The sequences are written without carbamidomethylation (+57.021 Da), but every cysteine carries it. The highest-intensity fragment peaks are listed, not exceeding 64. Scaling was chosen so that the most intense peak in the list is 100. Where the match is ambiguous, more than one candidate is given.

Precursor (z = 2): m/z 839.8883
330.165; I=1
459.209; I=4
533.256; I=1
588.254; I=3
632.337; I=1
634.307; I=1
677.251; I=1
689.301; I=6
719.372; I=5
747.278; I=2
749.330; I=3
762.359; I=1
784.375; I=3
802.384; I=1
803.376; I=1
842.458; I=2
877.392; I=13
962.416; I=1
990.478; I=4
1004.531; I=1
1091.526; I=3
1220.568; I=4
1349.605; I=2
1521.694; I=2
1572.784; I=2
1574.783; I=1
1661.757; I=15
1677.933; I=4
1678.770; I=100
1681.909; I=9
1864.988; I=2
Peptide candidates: {"DK(hib)EETIQDTQEEK": "very likely, 90%"}
Mods: hydroxyisobutyrylation on K2
Theoretical neutral mass: 1677.7581 Da
Precursor error: +2.3 ppm
From protein: Band 4.1-like protein 2 (Epb41l2, O70318)
Protein positions: 165-177
Observed mass: 1677.762 Da
Fragment matches: 330.165: b(2), 459.209: b(3), 533.256: y(4), 588.254: b(4), 634.307: y(5), 689.301: b(5), 749.330: y(6), 784.375: b(6)-H2O, 802.384: b(6), 877.392: y(7), 990.478: y(8), 1091.526: y(9), 1220.568: y(10), 1349.605: y(11), 1678.770: prec

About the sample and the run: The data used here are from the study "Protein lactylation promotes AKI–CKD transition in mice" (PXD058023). This sample is of Mus musculus origin. The proteins were cleaved with trypsin. Analysis was carried out on timsTOF Pro. Multiply charged fragments may be listed at their singly charged m/z, since the data were charge-deconvoluted.